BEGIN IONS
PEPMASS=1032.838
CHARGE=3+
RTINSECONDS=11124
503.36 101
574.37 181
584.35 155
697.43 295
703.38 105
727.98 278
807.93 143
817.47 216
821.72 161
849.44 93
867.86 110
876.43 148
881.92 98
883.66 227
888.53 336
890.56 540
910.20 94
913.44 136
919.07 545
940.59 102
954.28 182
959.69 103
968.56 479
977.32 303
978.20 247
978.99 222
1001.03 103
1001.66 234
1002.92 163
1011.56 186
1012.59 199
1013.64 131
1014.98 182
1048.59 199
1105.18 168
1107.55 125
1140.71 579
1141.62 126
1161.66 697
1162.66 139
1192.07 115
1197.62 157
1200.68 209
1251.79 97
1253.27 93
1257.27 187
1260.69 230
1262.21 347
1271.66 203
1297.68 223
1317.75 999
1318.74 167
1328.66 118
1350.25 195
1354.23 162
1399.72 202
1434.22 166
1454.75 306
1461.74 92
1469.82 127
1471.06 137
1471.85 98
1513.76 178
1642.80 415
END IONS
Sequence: [TMT6plex]-PAWLWGAEMGANEHGVC[Carbamidomethyl]IANEAINTR, almost certain
Modified residues: a TMT 6/10/11-plex tag on the N-terminus and carbamidomethylation on C17; Molecular formula: C132[13C]4H207N38[15N]O40S2; Theoretical neutral mass: 3095.4908 Da; Backbone bonds with an ion: 22 of 25; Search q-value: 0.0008; Precursor neutral mass: 3095.492 Da
Interpreted peaks: 503.36 -> y4, 574.37 -> y5, 584.35 -> b3, 697.43 -> b4, 703.38 -> y6, 727.98 -> y13²⁺, 817.47 -> y7, 849.44 -> y15²⁺, 883.66 -> b5, 888.53 -> y8, 890.56 -> b14²⁺, 910.20 -> b15-H2O²⁺, 913.44 -> y17²⁺, 919.07 -> b15²⁺, 940.59 -> b6, 959.69 -> b16-H2O²⁺, 968.56 -> b16²⁺, 1001.66 -> y9, 1011.56 -> b7, 1048.59 -> b17²⁺, 1105.18 -> b18²⁺, 1107.55 -> y21²⁺, 1140.71 -> b19²⁺ or b8, 1161.66 -> y10, 1162.66 -> y10 iso1, 1197.62 -> b20²⁺, 1200.68 -> y22²⁺, 1253.27 -> b21-H2O²⁺, 1257.27 -> y23²⁺, 1260.69 -> y11, 1262.21 -> b21²⁺, 1271.66 -> b9, 1297.68 -> b22²⁺, 1317.75 -> y12, 1318.74 -> y12 iso1, 1328.66 -> b10, 1350.25 -> y24²⁺, 1354.23 -> b23²⁺, 1399.72 -> b11, 1454.75 -> y13, 1461.74 -> b25²⁺, 1513.76 -> b12, 1642.80 -> b13

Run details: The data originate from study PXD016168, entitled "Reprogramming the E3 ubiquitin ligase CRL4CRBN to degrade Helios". Material from Homo sapiens was analysed. Urea lysis, reduction/alkylation, methanol/chloroform precipitation, LysC/trypsin digestion, TMT 11-plex labelling, high-pH reversed-phase fractionation into 24 pooled fractions; nanoLC 190 min gradient on Orbitrap Fusion Lumos. Recorded for this sample: run type: fraction series; strain: Jurkat; material: cells; health: T-cell acute lymphoblastic leukemia cell line; time: 4 hours; tmt channels: vehicle (DMSO) x3, ALV1 1 µM, ALV2 1 µM; fraction: 23. Digestion protease: trypsin. Fragmentation by CID; spectra measured on Orbitrap Fusion Lumos. Fragment m/z values are accurate only to about 0.5.